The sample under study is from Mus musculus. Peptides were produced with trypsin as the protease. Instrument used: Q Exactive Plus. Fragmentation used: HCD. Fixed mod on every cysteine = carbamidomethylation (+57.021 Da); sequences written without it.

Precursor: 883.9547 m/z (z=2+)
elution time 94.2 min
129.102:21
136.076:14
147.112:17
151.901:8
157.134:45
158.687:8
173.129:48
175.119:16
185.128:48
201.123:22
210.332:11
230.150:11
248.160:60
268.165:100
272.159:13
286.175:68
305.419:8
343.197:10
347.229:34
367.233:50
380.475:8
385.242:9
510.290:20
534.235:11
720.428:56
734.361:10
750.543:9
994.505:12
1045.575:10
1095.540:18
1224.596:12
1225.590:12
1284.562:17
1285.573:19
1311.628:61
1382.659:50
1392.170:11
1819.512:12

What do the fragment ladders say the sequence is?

Neutral precursor mass: 1765.895 Da, from m/z 883.9547 at charge 2+.

For the y series, read from the C-terminus and start from water plus a proton (19.018):
y1 147.112: +128.094 = K
y2 248.160: +101.048 = T
y3 347.229: +99.069 = V
y4 510.290: +163.061 = Y
y6 720.428: +210.138 = a gap that may be L/I + P (this step gives no order)
y8 994.505: +274.077 = a gap that may be C(+57.02) + N (this step gives no order)
y9 1095.540: +101.035 = T
y10 1224.596: +129.056 = a mass that would fit E
y11 1311.628: +87.032 = S
y12 1382.659: +71.031 = A
From the final y ion to the whole peptide (MH+): 384.24 = a stretch that the mass alone does not identify

b ladder (N-terminus first), start = proton (1.007):
b2 185.128: +184.121 = a gap that may be A + L/I (this step gives no order)
b3 286.175: +101.047 = T
b4 385.242: +99.067 = V

These singly charged ions give only part of the sequence: [184.121 Da]TVAS[129.056 Da]T[274.077 Da][210.138 Da]YVTK.

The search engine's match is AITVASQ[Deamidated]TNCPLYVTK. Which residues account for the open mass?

The gap of 184.121 is AI, calculated 184.121.
The gap of 129.056 is Q[Deamidated], calculated 129.043.
The gap of 274.077 is NC[Carbamidomethyl], calculated 274.074.
The gap of 210.138 is PL, calculated 210.137.
Peptide mass: 1765.892 Da (calculated).

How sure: very strong
What each peak is: 147.11 [y1 +K] | 248.16 [y2 +T] | 347.23 [y3 +V] | 510.29 [y4 +Y] | 720.43 [y6 +PL] | 994.51 [y8 +NC] | 1095.54 [y9 +T] | 1224.60 [y10 +Q[Deamidated]] | 1311.63 [y11 +S] | 1382.66 [y12 +A] | 185.13 [b2 +AI] | 286.18 [b3 +T] | 385.24 [b4 +V] | 129.10 [y1-H2O] | 230.15 [y2-H2O] | 268.17 [b3-H2O] | 367.23 [b4-H2O] | 157.13 [a2] | 173.13 [internal-TV-CO] | 201.12 [internal-TV] | 272.16 [internal-TVA] | 534.24 [internal-CPLY] | 136.08 [immonium Y] | 1225.59 [y10 isotope]